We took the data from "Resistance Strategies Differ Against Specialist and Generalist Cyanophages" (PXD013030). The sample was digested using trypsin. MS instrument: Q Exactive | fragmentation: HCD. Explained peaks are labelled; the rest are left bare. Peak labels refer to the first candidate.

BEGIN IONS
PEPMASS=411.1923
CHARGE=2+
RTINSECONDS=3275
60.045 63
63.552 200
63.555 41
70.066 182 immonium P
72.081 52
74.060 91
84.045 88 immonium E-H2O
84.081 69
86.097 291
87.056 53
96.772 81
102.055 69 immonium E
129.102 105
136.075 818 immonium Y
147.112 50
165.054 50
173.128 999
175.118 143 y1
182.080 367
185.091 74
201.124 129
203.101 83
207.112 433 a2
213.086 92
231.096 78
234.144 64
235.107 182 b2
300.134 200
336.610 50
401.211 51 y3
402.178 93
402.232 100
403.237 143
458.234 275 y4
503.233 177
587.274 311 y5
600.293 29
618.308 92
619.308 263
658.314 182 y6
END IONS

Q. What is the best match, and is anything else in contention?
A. YAEGPER
Reliability: very high

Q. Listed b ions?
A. b2.